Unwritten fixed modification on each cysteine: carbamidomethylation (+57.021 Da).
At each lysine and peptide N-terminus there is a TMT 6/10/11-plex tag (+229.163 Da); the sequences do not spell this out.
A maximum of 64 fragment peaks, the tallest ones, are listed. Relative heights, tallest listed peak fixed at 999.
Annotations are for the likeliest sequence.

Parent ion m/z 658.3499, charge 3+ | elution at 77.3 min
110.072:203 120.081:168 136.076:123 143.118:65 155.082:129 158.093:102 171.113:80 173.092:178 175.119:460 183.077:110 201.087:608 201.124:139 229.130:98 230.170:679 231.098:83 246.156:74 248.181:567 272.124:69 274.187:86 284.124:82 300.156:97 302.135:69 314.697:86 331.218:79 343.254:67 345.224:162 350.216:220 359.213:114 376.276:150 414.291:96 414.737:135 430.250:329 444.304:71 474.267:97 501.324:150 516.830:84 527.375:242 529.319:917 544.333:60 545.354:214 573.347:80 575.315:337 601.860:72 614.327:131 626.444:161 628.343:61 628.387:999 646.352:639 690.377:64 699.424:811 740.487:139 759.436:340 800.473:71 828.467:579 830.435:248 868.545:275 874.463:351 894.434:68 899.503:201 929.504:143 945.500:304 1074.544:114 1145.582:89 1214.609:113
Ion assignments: y1 at 175.119; y2 at 246.156; y3 at 345.224; y4 at 474.267; y5 at 575.315; y6 at 646.352; y7 at 759.436; y8 at 874.463; y9 at 945.500; y10 at 1074.544; y11 at 1145.582; b1 at 359.213; b2 at 430.250; b3 at 529.319; b4 at 628.387; b5 at 699.424; b6 at 828.467; b7 at 899.503; b10 at 1214.609; y1-NH3 at 158.093; y2-NH3 at 229.130; y6-H2O at 628.343; a1 at 331.218; a3 at 501.324; a6 at 800.473; int(AV-CO) at 143.118; int(AT-H2O) at 155.082; int(AV) at 171.113; int(AT) at 173.092; int(AE-H2O) at 183.077; int(AE) at 201.087; int(TE) at 231.098; int(AEA) at 272.124; int(ATE-H2O) at 284.124; int(VAE) at 300.156; int(ATE) at 302.135; tag ion at 230.170
Best match: EAVVAEAEADIATEVAR
Confidence: 99%
Modified residues: only the fixed ones
Theoretical neutral mass: 1972.0316 Da
Precursor error: -1.9 ppm
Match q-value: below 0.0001
Precursor neutral mass: 1972.028 Da
Residues the ladder does not order: none

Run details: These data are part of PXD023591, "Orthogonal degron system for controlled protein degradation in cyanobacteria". Organism: Synechococcus elongatus PCC 7942 = FACHB-805. The sample: strain: PCC 7942; method: TMT labelling, nanoLC-MS/MS Q Exactive HF-X, HCD DDA; mixed conditions: uninduced, 2 h induced, 4 h induced degron system (3 replicates each). The digest was prepared with trypsin.